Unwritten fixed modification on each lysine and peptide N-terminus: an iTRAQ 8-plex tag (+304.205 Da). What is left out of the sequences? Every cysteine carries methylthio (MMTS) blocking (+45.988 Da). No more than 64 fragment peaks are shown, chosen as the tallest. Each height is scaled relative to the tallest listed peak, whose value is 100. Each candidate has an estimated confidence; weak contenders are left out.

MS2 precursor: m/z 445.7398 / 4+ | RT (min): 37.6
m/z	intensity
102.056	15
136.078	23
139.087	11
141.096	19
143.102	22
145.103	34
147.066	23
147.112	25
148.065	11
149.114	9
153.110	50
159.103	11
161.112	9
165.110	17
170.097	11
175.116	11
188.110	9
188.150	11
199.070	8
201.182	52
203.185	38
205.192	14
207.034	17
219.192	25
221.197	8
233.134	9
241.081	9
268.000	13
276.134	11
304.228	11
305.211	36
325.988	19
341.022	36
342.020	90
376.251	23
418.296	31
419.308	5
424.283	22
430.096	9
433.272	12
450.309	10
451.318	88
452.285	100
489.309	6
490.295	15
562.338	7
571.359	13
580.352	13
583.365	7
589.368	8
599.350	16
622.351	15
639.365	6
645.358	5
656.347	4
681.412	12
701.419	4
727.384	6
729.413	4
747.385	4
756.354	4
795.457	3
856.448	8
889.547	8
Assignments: 451.318 is y1 | 580.352 is y2 | 681.412 is y3 | 795.457 is y4 | 452.285 is b1 | 599.350 is b2 | 856.448 is b4 | 424.283 is a1 | 571.359 is a2 | 102.056 is imm E | 305.211 is cleaved tag
Top candidate: FFQEENTEK - secure
Modified residues: only the fixed ones; Theoretical neutral mass: 1778.9300 Da; Error: +0.0 ppm; Explained intensity: 27%; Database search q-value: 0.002; Protein match: 26S proteasome non-ATPase regulatory subunit 12 (PSMD12, O00232); Location: 213-221; Stretches of unproven order: Q3-E4

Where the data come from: Sampled organism(s): Homo sapiens. Digestion: trypsin. Recorded on TripleTOF 5600.